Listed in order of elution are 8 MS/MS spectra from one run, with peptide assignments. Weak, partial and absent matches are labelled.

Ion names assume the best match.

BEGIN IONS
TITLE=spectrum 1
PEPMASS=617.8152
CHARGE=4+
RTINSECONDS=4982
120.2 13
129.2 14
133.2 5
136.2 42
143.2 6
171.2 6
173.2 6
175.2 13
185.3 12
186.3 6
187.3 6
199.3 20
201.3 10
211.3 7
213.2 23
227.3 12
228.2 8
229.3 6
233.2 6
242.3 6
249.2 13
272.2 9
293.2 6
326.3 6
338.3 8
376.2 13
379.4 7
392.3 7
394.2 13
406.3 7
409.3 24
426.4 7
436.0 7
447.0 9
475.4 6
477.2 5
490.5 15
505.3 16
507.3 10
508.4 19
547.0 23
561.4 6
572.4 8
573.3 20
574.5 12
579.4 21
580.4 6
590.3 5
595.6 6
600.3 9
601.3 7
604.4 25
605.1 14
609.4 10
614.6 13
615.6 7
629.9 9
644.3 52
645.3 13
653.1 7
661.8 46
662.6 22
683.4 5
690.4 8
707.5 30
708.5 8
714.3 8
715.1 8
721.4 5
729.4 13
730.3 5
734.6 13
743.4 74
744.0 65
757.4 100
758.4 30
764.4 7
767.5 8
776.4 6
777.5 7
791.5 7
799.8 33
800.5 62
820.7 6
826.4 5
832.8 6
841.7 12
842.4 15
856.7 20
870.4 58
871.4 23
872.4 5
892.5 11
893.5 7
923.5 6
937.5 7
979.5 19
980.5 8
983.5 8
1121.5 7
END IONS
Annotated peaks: 175.2 -> y1 +R, 338.3 -> y2 +Y, 409.3 -> y3 +A, 508.4 -> y4 +V, 579.4 -> y5 +A, 707.5 -> y6 +Q, 892.5 -> y7 +K[Carbamidomethyl], 447.0 -> y7++, 979.5 -> y8 +S, 547.0 -> y9++ +L, 604.4 -> y10++ +D, 661.8 -> y11++ +D, 743.4 -> y12++ +Y, 799.8 -> y13++ +I, 856.7 -> y14++ +I, 714.3 -> y18+++, 272.2 -> b2 +DR, 573.3 -> b5 +GED, 644.3 -> b6 +A, 757.4 -> b7 +L, 379.4 -> b7++, 870.4 -> b8 +I, 983.5 -> b9 +I, 392.3 -> y3-NH3, 561.4 -> y5-H2O, 690.4 -> y6-NH3, 842.4 -> a8, 136.2 -> imm. Y, 580.4 -> y5 M+1, 645.3 -> b6 M+1, 708.5 -> y6 M+1, 758.4 -> b7 M+1, 871.4 -> b8 M+1, 893.5 -> y7 M+1, 980.5 -> y8 M+1
Candidate: DRGEDALIIYDDLSK[Carbamidomethyl]QAVAYR, moderate

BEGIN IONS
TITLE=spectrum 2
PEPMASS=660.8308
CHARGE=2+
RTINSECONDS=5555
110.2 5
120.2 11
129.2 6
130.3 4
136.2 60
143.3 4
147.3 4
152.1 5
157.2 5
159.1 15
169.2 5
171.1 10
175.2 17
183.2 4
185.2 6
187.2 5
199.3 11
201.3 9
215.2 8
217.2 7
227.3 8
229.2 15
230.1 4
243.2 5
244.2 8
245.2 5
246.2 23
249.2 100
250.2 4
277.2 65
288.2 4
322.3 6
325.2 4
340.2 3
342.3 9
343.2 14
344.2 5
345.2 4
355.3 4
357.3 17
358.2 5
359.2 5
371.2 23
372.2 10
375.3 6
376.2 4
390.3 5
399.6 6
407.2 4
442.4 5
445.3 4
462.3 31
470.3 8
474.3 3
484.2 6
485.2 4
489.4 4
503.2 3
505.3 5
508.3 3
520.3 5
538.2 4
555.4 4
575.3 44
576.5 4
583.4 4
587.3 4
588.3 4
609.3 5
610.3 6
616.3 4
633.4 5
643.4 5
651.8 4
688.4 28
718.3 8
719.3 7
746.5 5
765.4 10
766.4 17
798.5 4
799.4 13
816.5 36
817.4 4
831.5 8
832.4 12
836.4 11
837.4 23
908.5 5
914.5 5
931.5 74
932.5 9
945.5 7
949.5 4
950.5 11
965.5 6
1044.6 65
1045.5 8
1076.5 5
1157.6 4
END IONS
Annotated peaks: 175.2 -> y1 +R, 505.3 -> y5, 633.4 -> y6 +Q, 746.5 -> y7 +L, 931.5 -> y9 +GQ, 1044.6 -> y10 +L, 277.2 -> b2 +LM[Dioxidation], 390.3 -> b3 +L, 575.3 -> b5 +GQ, 688.4 -> b6 +L, 816.5 -> b7 +Q, 157.2 -> y1-H2O, 215.2 -> y2-NH3, 616.3 -> y6-NH3, 914.5 -> y9-NH3, 798.5 -> b7-H2O, 799.4 -> b7-NH3, 249.2 -> a2, 576.5 -> b5 M+1, 817.4 -> b7 M+1, 932.5 -> y9 M+1, 1045.5 -> y10 M+1
Candidate: LM[Dioxidation]LGQLQADSGR, moderate

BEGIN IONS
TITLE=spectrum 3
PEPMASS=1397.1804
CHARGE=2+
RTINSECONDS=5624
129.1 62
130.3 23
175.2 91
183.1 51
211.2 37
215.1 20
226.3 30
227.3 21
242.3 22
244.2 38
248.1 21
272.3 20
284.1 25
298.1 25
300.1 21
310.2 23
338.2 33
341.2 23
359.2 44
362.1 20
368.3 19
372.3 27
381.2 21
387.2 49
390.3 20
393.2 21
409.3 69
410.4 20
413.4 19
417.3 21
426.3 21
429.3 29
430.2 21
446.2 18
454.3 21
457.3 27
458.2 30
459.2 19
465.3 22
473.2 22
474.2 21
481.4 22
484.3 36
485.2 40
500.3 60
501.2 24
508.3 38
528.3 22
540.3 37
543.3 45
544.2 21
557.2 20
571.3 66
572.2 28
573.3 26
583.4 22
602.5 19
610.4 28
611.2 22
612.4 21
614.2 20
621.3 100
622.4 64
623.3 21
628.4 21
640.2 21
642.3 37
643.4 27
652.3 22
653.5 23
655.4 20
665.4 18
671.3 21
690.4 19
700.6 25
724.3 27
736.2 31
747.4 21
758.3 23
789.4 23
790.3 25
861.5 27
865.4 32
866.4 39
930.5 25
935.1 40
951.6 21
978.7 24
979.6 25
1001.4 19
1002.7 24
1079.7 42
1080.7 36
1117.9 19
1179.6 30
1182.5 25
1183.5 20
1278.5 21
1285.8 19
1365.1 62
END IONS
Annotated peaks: 175.2 -> y1 +R, 338.2 -> y2 +Y, 409.3 -> y3 +A, 508.3 -> y4 +V, 621.3 -> y5 +L, 736.2 -> y6 +D, 865.4 -> y7 +E, 978.7 -> y8 +I, 1079.7 -> y9 +T, 298.1 -> b3 +APE, 458.2 -> b4 +C[Carbamidomethyl], 571.3 -> b5 +I, 642.3 -> b6 +A, 789.4 -> b7 +F, 1182.5 -> b11, 1278.5 -> b12-H2O, 614.2 -> a6, 410.4 -> y3 M+1, 572.2 -> b5 M+1, 1183.5 -> b11 M+1
Candidate: APEC[Carbamidomethyl]IAFAGQHNM[Oxidation]AVVTIEDLVAYR with an M+2 precursor, strong
Elemental formula: C122H191N33O38S2 | Monoisotopic mass: 2790.3469 Da

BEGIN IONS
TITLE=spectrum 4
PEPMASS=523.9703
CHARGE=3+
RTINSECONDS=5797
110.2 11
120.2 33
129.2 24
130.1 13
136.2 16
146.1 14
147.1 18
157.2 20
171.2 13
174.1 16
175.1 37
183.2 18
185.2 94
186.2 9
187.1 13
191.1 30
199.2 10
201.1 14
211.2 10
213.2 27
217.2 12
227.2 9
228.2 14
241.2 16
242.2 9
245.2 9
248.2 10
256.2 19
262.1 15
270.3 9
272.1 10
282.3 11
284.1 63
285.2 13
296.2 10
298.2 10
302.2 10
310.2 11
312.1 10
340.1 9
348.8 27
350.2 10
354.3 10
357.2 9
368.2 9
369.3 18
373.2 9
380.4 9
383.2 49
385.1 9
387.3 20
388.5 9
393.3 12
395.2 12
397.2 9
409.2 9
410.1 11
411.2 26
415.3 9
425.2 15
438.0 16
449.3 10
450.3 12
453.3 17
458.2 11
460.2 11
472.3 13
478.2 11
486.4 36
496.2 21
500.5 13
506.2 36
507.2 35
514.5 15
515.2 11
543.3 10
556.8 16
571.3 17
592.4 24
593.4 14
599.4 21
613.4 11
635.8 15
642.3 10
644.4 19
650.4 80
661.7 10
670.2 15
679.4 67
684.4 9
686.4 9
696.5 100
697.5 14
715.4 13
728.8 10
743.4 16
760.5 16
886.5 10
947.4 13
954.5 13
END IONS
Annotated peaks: 175.1 -> y1 +R, 387.3 -> y3 +VI, 486.4 -> y4 +V, 599.4 -> y5 +L, 696.5 -> y6 +P, 886.5 -> y7 +W[Trp->Kynurenin], 500.5 -> y8++ +I, 635.8 -> y11++ +DVG, 185.2 -> b2 +LA, 571.3 -> b6, 684.4 -> b7 +I, 592.4 -> b11++, 679.4 -> y6-NH3, 496.2 -> b5-H2O, 272.1 -> a3, 697.5 -> y6 M+1
Candidate: LADDVGIW[Trp->Kynurenin]PLVVIR, strong
Elemental formula: C73H120N18O20 | Monoisotopic mass: 1568.8926 Da | Precursor error: -2.3 ppm

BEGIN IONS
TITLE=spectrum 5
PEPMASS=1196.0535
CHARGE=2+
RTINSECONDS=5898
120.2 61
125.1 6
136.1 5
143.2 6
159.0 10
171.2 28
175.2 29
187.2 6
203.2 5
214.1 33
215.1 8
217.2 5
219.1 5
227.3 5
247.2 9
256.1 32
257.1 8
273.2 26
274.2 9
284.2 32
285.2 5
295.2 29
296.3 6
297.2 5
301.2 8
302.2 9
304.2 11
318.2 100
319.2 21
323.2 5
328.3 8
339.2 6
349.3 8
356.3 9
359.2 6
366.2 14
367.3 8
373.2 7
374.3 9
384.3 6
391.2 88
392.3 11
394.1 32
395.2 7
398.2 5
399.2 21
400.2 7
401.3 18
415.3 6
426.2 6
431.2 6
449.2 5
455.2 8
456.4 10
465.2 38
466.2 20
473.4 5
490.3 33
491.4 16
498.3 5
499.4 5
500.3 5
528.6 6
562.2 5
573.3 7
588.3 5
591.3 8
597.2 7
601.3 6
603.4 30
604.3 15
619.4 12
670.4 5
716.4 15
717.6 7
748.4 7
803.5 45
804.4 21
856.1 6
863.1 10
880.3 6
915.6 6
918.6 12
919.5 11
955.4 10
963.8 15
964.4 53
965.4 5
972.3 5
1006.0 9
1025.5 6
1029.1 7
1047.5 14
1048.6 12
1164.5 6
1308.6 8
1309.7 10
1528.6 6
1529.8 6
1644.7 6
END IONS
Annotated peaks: 175.2 -> y1 +R, 304.2 -> y2 +E, 391.2 -> y3 +S, 490.3 -> y4 +V, 603.4 -> y5 +L, 716.4 -> y6 +I, 803.5 -> y7 +S, 918.6 -> y8 +D, 1047.5 -> y9 +E, 1308.6 -> y11 +NF, 915.6 -> y15++, 964.4 -> y16++ +P, 171.2 -> b2 +VA, 318.2 -> b3 +F, 465.2 -> b4 +M[Oxidation], 562.2 -> b5 +P, 748.4 -> b6 +W, 373.2 -> y3-H2O, 473.4 -> y4-NH3, 143.2 -> a2, 120.2 -> imm. F, 136.1 -> imm. Y, 159.0 -> imm. W, 392.3 -> y3 M+1, 604.3 -> y5 M+1, 717.6 -> y6 M+1, 804.4 -> y7 M+1, 1048.6 -> y9 M+1
Candidate: VAFM[Oxidation]PWN[Deamidated]GYNFEDSILVSER, moderate; alternatively VAFM[Oxidation]PWNGYN[Deamidated]FEDSILVSER, very weak

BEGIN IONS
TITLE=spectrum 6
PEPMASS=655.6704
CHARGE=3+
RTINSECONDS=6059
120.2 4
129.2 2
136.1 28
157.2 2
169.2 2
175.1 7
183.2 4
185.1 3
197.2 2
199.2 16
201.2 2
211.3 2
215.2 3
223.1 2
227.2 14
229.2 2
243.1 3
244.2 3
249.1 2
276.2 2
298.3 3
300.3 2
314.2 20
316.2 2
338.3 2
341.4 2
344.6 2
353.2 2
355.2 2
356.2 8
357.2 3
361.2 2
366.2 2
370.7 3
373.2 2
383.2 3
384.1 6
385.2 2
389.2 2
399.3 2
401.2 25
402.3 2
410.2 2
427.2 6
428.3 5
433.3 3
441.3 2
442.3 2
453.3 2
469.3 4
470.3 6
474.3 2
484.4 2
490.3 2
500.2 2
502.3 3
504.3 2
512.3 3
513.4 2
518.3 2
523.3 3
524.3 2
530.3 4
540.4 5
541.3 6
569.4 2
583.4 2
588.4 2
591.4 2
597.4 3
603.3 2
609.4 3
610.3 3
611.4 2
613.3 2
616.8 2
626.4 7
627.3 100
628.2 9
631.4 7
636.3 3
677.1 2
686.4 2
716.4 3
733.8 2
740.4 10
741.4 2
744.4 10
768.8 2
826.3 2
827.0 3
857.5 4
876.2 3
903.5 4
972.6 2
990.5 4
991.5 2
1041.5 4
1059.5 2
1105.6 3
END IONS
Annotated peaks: 175.1 -> y1 +R, 401.2 -> y3 +PE, 530.3 -> y4 +E, 627.3 -> y5 +P, 740.4 -> y6 +I, 370.7 -> y6++, 903.5 -> y7 +Y, 990.5 -> y8 +S, 1105.6 -> y9 +D, 383.2 -> y3-H2O, 384.1 -> y3-NH3, 512.3 -> y4-H2O, 185.1 -> a2, 314.2 -> a3 or y5++, 136.1 -> imm. Y, 385.2 -> y3-NH3 M+1, 402.3 -> y3 M+1, 628.2 -> y5 M+1, 741.4 -> y6 M+1, 991.5 -> y8 M+1
Candidate: IVELAGYLDSYIPEPER with an M+1 precursor, very strong
Elemental formula: C90H138N20O29 | Monoisotopic mass: 1962.9939 Da

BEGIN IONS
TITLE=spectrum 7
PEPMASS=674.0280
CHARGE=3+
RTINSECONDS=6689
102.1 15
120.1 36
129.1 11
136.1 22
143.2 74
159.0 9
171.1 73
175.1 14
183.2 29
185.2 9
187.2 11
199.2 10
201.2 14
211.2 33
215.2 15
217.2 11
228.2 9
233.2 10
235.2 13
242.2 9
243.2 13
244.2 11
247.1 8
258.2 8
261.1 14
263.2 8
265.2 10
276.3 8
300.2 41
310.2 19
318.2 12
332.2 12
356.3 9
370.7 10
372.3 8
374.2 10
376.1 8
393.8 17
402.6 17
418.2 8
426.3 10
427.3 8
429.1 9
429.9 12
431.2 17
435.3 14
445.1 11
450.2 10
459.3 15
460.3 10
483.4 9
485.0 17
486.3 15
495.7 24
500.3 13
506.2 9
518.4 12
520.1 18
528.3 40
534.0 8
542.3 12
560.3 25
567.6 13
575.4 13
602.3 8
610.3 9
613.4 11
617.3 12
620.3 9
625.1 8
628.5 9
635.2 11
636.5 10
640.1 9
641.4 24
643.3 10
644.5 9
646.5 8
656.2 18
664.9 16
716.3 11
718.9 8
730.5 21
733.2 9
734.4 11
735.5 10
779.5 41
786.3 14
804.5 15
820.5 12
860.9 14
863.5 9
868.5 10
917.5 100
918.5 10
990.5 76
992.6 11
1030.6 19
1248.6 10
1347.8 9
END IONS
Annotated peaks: 175.1 -> y1 +R, 820.5 -> y6, 917.5 -> y7 +P, 1030.6 -> y8 +L, 1248.6 -> y9 +W[Dioxidation], 625.1 -> y9++, 779.5 -> y12++ +PLV, 860.9 -> y13++ +Y, 171.1 -> b2 +GL, 300.2 -> b3 +E, 990.5 -> b8, 495.7 -> b8++, 143.2 -> a2, 459.3 -> y3 or y7++, 542.3 -> b5-H2O or y4-H2O, 560.3 -> y4 or b5, 1347.8 -> y10 or b11, 120.1 -> imm. F, 136.1 -> imm. Y, 918.5 -> y7 M+1
Candidate: GLEYPLVW[Dioxidation]LPFITHFR, strong
Elemental formula: C100H142N22O23 | Monoisotopic mass: 2019.0618 Da | Precursor error: +0.2 ppm

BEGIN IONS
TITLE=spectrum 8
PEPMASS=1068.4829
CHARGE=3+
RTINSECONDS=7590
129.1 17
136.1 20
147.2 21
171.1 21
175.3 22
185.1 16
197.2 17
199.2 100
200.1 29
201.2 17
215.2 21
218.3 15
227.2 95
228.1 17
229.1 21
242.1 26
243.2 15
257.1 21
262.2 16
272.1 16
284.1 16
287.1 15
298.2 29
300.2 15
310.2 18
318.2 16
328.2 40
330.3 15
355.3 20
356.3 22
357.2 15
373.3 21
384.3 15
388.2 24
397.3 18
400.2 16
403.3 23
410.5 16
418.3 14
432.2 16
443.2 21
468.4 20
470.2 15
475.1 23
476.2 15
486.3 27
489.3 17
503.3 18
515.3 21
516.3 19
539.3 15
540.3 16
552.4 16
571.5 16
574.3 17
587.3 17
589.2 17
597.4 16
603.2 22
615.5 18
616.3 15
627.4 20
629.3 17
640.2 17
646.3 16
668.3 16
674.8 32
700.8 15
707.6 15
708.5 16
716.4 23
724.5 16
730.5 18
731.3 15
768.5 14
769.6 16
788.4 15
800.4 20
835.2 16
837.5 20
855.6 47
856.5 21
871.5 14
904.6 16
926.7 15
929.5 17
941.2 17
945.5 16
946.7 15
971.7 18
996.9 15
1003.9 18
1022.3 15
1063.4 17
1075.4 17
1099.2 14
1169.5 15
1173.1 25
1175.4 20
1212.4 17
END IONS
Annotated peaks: 147.2 -> y1 +K, 328.2 -> y5++, 769.6 -> y6 +N, 800.4 -> y14++, 515.3 -> b5, 1169.5 -> b12, 724.5 -> b14++ +MF, 129.1 -> y1-H2O, 136.1 -> imm. Y
Candidate: C[Carbamidomethyl]PEAGTGVPTQAMFRFHGATDDSNPTYFK with an M+1 precursor, very weak

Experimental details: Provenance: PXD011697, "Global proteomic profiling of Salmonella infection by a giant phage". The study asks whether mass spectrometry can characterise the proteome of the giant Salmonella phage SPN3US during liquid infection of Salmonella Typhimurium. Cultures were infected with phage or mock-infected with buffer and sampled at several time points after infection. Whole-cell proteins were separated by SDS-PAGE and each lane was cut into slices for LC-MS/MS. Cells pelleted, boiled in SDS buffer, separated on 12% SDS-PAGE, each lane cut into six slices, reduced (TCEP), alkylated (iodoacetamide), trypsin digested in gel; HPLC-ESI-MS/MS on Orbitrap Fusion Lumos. Experimental condition: organism: Salmonella enterica serovar Typhimurium; material: cells; medium: M9CA medium with glucose. Enzyme: trypsin. The experiment used Orbitrap Fusion Lumos as its mass spectrometer. Low-resolution MS/MS; allow 0.5 m/z on fragment masses.